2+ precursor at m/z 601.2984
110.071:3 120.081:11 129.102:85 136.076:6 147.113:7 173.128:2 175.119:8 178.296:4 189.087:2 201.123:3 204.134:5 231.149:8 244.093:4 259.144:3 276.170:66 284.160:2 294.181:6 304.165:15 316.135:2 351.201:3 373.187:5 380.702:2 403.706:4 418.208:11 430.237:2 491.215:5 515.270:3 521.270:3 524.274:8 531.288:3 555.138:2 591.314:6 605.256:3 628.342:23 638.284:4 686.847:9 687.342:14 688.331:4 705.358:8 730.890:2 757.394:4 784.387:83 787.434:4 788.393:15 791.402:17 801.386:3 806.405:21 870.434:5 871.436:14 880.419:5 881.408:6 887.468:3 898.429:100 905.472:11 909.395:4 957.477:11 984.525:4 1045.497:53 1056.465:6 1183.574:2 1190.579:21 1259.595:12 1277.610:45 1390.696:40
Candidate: (cam)-VFNPYTEFK
Probability: 0.80
Lower-ranked matches: anything else - 0.20
Annotated peaks:
120.081,Imm-F
129.102,a1
136.076,Imm-Y
147.113,y1
276.170,a2
294.181,y2
304.165,b2
418.208,b3
491.215,internal-PYTE
524.274,y4
638.284,internal-PYTEF
784.387,y6
880.419,y7-H2O
881.408,y7-NH3
898.429,y7
1045.497,y8

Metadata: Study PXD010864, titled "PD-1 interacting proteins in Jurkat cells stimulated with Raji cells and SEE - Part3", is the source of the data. The analysed material came from Homo sapiens. Conditions of this sample: strain: Jurkat T cells with Raji B cells; material: cell lysate; extract: Strep-Tactin affinity purification of PD-1 complexes. Digested with trypsin. Instrument of acquisition: Orbitrap Fusion Lumos. Multiply charged fragments may be listed at their singly charged m/z, since the data were charge-deconvoluted.